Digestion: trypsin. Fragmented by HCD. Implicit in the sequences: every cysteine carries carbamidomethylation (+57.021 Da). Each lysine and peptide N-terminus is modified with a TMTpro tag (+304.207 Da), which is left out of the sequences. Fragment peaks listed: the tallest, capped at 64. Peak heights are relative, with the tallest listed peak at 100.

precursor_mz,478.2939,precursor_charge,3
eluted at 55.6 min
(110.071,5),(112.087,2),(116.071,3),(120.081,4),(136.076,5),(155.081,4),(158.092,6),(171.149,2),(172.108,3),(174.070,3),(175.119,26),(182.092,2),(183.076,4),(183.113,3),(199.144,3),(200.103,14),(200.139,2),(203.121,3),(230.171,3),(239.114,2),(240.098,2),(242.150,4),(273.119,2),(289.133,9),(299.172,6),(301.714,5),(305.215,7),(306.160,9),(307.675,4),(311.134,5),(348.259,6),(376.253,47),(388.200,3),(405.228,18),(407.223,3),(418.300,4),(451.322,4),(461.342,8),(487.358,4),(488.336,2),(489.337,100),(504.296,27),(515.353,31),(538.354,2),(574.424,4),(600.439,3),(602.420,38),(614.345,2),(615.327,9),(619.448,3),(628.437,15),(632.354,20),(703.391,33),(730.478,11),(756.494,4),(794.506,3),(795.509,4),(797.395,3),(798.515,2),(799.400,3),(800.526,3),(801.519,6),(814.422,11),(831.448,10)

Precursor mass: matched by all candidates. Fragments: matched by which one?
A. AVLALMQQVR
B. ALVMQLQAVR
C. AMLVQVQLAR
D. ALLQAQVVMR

The answer is ALLQAQVVMR, option D. The b and y ion matches total 2 for A, 3 for B, 2 for C and 13 for D.

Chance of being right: 99%
Fragment matches:
- immonium R-NH3, 112.087
- y1-NH3+, 158.092
- int(VV-CO), 171.149
- int(QA-CO), 172.108
- y1+, 175.119
- int(VV), 199.144
- int(QA), 200.103
- y3++, 203.121
- int(LQ), 242.150
- y2-NH3+, 289.133
- int(AQV), 299.172
- whole tag, 305.215
- y2+, 306.160
- a1+, 348.259
- b1+, 376.253
- y3-NH3+, 388.200
- y3+, 405.228
- a2+, 461.342
- b2+, 489.337
- y4+, 504.296
- a3+, 574.424
- b3+, 602.420
- y5-NH3+, 615.327
- y5+, 632.354
- y6+, 703.391
- b4+, 730.478
- b5+, 801.519
- y7-NH3+, 814.422
- y7+, 831.448